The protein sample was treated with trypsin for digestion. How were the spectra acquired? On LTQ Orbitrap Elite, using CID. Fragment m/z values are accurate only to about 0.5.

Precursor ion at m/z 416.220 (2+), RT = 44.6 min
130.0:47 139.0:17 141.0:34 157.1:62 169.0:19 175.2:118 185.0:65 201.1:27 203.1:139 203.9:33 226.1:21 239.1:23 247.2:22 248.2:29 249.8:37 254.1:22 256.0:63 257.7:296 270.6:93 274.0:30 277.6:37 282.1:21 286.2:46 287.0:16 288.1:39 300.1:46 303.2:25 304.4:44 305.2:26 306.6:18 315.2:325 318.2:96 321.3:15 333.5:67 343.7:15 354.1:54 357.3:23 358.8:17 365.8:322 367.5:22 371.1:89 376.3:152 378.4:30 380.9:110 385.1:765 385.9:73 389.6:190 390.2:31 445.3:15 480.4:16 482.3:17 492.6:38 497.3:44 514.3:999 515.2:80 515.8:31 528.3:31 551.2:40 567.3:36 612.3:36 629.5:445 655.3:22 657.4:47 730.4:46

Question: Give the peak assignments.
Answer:
- 303.2: y2+
- 514.3: y4+
- 257.7: y4++
- 629.5: y5+
- 315.2: y5++
- 730.4: y6+
- 365.8: y6++
- 203.1: b2+
- 318.2: b3+
- 657.4: b6+
- 286.2: y2-NH3+
- 612.3: y5-NH3+
- 185.0: b2-H2O+
- 300.1: b3-H2O+
- 175.2: y1+ or a2+
- 515.2: y4+ M+1

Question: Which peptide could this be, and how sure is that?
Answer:
1. TTDPNKR | confident, 98%

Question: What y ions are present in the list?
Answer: y2, y4, y5 and y6.

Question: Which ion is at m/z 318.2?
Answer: The ion at m/z 318.2 is b3+, corresponding to the first 3 residues (TTD), charge 1+.

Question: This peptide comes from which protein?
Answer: Plasminogen (PLG, P00747), residues 247 to 253.

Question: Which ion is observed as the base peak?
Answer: Peak at m/z 514.3, assigned y4+: the last 4 residues (PNKR), charge 1+.